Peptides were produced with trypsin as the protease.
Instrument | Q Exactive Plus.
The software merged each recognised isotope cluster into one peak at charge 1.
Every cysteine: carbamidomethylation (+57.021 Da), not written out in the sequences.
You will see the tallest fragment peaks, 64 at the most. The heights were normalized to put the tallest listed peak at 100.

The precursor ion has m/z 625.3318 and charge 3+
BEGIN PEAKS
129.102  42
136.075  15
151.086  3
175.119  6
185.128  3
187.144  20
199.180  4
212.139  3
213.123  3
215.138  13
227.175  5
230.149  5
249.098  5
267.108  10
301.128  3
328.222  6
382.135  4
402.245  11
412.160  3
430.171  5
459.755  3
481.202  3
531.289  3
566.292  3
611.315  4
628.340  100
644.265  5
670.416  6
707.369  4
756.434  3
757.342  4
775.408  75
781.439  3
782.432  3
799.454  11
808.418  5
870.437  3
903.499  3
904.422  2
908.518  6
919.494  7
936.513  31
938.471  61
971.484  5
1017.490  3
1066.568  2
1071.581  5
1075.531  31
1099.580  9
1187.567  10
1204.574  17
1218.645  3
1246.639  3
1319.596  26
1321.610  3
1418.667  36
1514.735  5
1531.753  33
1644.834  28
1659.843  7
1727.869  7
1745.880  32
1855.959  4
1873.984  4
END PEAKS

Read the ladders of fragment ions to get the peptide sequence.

The precursor m/z of 625.3318 at charge 3+ translates to a neutral mass of 1872.974 Da.

Here is the y series, read from the C-terminus and starting from water plus a proton (19.018):
y1 175.119: +156.101 = R
y3 402.245: +227.126 = a mass that would fit A + R, or L/I + N, or Q + V
y4 531.289: +129.044 = E
y5 628.340: +97.051 = P
y6 775.408: +147.068 = F
y7 938.471: +163.063 = Y
y8 1075.531: +137.060 = H
y9 1204.574: +129.043 = E
y10 1319.596: +115.022 = D
y11 1418.667: +99.071 = V
y12 1531.753: +113.086 = L/I
y13 1644.834: +113.081 = L/I
y14 1745.880: +101.046 = T
Final y -> MH+: 128.10 = K

The b ladder begins at 1.007 (a proton) and is read from the N-terminus:
b2 230.149: +229.142 = a mass that would fit K + T
b ion 670.416: +440.267 = unidentified residues
b ion 799.454: +129.038 = E
b ion 936.513: +137.059 = H
b ion 1099.580: +163.067 = Y
b ion 1246.639: +147.059 = F

Reading, N- to C-terminus: KTLLVDEHYFPE{227.126}R (unresolved stretches are given as masses). Leu and Ile weigh the same, so both are written L.

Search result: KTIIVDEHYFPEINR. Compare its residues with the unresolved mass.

- IN: calculated 227.127, observed 227.126
Whole peptide: calculated 1872.973 Da, measured 1872.974.

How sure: 99%
Fragment ions:
m/z 628.340: y5
m/z 775.408: y6
m/z 938.471: y7
m/z 1418.667: y11
m/z 1531.753: y12
m/z 1745.880: y14
m/z 1075.531: y8
m/z 936.513: b8
m/z 1644.834: y13
m/z 1319.596: y10
m/z 187.144: int. TI-CO
m/z 1204.574: y9
m/z 136.075: imm(Y)
m/z 215.138: int. TI
m/z 799.454: b7
m/z 402.245: y3
m/z 267.108: int. EH
m/z 1099.580: b9
m/z 1727.869: y14-H2O
m/z 919.494: b8-NH3
m/z 908.518: a8
m/z 328.222: int. TII
m/z 175.119: y1
m/z 670.416: b6
m/z 1514.735: y12-NH3
m/z 430.171: int. EHY
m/z 227.175: int. II
m/z 1071.581: a9
m/z 230.149: b2
m/z 249.098: int. EH-H2O
m/z 1873.984: precursor
m/z 382.135: int. DEH
m/z 199.180: int. II-CO
m/z 611.315: y5-NH3
m/z 481.202: int. VDEH
m/z 213.123: b2-NH3
m/z 1218.645: a10
m/z 781.439: b7-H2O
m/z 531.289: y4
m/z 301.128: int. HY
m/z 212.139: b2-H2O
m/z 459.755: b8-H2O 2+
m/z 782.432: b7-NH3
m/z 412.160: int. EHY-H2O
m/z 1246.639: b10